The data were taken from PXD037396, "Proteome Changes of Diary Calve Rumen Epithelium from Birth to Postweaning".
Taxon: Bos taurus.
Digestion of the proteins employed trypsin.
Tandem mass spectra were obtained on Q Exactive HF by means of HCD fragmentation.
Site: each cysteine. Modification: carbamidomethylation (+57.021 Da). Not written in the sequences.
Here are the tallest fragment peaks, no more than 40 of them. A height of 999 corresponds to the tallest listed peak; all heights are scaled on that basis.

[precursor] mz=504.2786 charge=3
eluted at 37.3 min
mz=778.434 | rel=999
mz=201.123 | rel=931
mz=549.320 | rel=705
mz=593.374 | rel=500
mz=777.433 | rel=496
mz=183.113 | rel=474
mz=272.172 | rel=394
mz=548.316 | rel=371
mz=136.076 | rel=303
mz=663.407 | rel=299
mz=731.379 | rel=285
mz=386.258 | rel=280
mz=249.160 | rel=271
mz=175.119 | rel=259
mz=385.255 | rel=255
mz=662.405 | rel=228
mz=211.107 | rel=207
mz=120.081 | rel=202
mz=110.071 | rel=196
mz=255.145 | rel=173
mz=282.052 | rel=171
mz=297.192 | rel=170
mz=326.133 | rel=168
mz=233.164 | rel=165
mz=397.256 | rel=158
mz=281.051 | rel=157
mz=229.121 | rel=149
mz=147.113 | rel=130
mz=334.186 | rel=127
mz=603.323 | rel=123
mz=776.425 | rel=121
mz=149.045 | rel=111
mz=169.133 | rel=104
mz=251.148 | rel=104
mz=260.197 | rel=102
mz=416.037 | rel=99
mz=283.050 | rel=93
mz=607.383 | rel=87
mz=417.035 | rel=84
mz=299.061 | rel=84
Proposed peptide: TGNLHGQPVSFLLK (about even, 60%) or LFQEDNGIPVHLK at M+1 (less likely, 10%) or anything else (less likely, 30%)
Another sequence also explains some of the peaks.
Labelled peaks (top candidate):
120.08  imm. F
110.07  imm. H
147.11  y1
260.20  y2
607.38  y5